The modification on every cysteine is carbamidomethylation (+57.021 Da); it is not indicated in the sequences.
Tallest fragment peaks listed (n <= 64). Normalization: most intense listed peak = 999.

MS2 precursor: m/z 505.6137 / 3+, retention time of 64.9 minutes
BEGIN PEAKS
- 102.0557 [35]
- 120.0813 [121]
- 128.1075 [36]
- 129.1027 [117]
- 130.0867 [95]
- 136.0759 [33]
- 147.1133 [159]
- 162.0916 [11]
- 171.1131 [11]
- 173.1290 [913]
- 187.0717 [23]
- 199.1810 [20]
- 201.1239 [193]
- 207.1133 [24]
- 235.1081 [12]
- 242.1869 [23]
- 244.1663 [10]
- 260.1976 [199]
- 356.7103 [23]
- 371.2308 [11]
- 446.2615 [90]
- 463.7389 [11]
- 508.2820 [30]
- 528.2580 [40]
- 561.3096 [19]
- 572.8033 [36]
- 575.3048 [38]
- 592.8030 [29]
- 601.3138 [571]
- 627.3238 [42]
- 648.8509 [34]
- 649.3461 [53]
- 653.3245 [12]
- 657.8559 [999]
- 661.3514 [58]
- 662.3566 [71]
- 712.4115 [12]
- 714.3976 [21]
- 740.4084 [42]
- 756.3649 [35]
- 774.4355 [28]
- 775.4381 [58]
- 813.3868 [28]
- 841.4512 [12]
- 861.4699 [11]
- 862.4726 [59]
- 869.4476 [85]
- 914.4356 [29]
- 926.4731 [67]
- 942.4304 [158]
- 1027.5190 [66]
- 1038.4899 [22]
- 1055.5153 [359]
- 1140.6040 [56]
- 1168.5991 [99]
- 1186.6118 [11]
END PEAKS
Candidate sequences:
1. SLLGERGNLEGELK (very high, 99%)
Monoisotopic mass: 1513.8100 Da; Error: +6.1 ppm; Protein: Keratin, type II cytoskeletal 2 oral (KRT76, Q01546); Precursor neutral mass: 1513.819 Da; Residues the ladder does not order: R6-L9, G11-E12
Fragment matches:
immonium E	102.0557
y(1)-H2O	129.1027
y(1)-NH3	130.0867
y(1)	147.1133
int(LG)	171.1131
a(2)	173.1290
int(GE)	187.0717
b(2)	201.1239
y(2)-H2O	242.1869
y(2)	260.1976
b(4)	371.2308
y(4)	446.2615
y(9) 2+	508.2820
y(10) 2+	572.8033
y(5)	575.3048
y(11)-NH3 2+	592.8030
y(11) 2+	601.3138
y(12)-H2O 2+	648.8509
y(12)-NH3 2+	649.3461
y(12) 2+	657.8559
y(13) 2+	714.3976
y(8)-H2O	841.4512

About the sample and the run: The sample derives from Homo sapiens. Experimental condition: material: saliva; clinical group: healthy. Fragmentation | HCD.